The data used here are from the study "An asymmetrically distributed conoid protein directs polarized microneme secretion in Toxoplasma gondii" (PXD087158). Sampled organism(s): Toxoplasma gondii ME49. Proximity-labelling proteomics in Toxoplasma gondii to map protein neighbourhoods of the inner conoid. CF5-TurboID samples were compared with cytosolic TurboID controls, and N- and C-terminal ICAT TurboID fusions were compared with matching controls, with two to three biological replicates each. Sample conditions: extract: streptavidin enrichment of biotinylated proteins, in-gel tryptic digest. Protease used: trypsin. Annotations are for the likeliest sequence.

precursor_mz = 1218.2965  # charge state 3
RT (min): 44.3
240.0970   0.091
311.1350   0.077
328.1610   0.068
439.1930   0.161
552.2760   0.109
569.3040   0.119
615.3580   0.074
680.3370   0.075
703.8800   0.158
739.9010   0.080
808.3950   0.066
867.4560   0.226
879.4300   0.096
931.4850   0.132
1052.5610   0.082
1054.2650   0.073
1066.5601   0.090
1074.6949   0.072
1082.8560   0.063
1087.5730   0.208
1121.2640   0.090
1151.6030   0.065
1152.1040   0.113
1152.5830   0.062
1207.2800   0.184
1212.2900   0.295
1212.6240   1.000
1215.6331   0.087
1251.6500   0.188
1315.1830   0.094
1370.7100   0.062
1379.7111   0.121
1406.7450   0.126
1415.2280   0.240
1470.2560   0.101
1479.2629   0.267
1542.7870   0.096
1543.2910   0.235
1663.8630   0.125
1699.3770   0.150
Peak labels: y(5) (615.36), y(12) (1406.75), y(12) 2+ (703.88), y(16) 2+ (867.46), y(17) 2+ (931.49), y(20) 2+ (1087.57), y(21) 2+ (1151.60), y(22) 2+ (1215.63), y(24) 2+ (1315.18), y(28) 2+ (1542.79), b(3) (328.16), b(5) (569.30), b(10) (1152.58), y(27)-NH3 2+ (1470.26), b(2)-NH3 (240.10), b(3)-NH3 (311.14), b(4)-NH3 (439.19), b(5)-NH3 (552.28), b(6)-NH3 (680.34), b(7)-NH3 (808.40), b(8)-NH3 (879.43), p-H2O 3+ (1212.29), p-NH3 3+ (1212.62), y(21) 2+ isotope (1152.10), y(28) 2+ isotope (1543.29)
Matches:
* QQAQLQQAQQAQQAQLQGAQAPSTHQLQAQLQR	fairly confident, 90%
Mods: none
Formula: C151H250N54O52
Explained intensity: 68%
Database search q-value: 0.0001
Protein: AP2 domain transcription factor AP2XI-3 (AP2XI3, S8ERW4)
Residues the ladder does not order: Q1-A3, Q4-L5, Q6-Q9, A14-L16, G18-A21, P22-Q28, A29-R33